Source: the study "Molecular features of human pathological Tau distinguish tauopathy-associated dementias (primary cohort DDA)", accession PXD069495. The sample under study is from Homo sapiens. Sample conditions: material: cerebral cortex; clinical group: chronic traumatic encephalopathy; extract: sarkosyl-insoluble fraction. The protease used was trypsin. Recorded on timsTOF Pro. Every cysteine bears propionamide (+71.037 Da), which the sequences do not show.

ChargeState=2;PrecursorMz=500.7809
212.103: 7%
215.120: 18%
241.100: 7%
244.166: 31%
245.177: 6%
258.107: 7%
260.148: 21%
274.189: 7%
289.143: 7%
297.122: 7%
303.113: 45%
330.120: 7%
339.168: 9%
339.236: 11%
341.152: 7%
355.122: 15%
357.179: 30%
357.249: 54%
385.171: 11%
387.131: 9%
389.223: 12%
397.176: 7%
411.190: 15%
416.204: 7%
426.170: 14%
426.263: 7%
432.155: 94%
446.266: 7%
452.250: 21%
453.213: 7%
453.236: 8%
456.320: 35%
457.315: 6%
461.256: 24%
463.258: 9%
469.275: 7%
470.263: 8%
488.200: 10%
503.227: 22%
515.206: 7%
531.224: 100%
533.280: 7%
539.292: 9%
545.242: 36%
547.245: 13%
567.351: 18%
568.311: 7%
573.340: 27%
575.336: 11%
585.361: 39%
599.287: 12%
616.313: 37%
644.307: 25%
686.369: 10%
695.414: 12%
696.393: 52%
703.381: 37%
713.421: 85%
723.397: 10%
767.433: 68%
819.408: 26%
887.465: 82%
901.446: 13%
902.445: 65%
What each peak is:
ion	m/z
y2	244.166
y3	357.249
y4	456.320
y5	585.361
y6	713.421
y7	887.465
b3	416.204
b4	545.242
b5	644.307
y5-H2O	567.351
y6-H2O	695.414
y6-NH3	696.393
a5	616.313
internal QEV-H2O	339.168
internal QEV	357.179
internal CQE	432.155
internal QEVL	470.263
internal CQEV	531.224
Rank 1: ICQEVLPK
Certainty: 0.99
PTMs: only the fixed ones | Molecular formula: C44H77N11O13S | Calculated monoisotopic mass: 999.5423 Da | Cleavages seen: 6 of 7 | Protein match: Protein NipSnap homolog 2 (NIPSNAP2, O75323) | Protein positions: 92-99 | Taxon: Homo sapiens | Measured neutral mass: 999.547 Da | Order not fixed by the main ion series: P7-K8